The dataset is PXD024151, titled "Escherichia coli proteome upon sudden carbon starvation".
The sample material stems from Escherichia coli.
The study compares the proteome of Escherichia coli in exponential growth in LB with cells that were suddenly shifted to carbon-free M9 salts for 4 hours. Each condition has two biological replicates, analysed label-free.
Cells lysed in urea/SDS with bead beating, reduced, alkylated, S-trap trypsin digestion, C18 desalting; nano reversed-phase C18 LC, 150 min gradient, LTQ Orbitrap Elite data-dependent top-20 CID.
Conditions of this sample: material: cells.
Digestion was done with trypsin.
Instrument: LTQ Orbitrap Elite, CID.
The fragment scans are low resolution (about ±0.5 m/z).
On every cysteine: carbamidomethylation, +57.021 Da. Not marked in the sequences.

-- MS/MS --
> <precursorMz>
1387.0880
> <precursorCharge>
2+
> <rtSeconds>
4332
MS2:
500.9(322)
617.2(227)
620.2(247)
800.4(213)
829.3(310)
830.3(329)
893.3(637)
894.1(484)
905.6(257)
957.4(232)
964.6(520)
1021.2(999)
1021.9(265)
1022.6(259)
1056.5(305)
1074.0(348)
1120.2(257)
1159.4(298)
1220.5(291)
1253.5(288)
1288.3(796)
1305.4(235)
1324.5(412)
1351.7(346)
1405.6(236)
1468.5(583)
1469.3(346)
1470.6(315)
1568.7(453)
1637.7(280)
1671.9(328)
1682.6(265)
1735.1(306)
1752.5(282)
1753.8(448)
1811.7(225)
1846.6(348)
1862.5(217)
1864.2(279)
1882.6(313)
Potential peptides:
* NVGSFDNNDENVGSGM(+15.99)VGAPACGDVM(+15.99)K | fairly confident
Modifications: oxidation on M16 and oxidation on M26; Chemical formula: C110H173N33O45S3; Precursor mass error: +6.8 ppm; Explained intensity: 41%; Bond coverage: 8 of 26; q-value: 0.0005; Protein's organism: Escherichia coli; Observed mass: 2772.161 Da
Peak labels: 893.3 (y8), 964.6 (y9), 1021.2 (y10), 1120.2 (y11), 1324.5 (y13), 1468.5 (y15), 905.6 (y18++), 620.2 (b6), 1305.4 (b12), 1752.5 (b17), 830.3 (b8-H2O), 1288.3 (b12-NH3), 1862.5 (b19-H2O)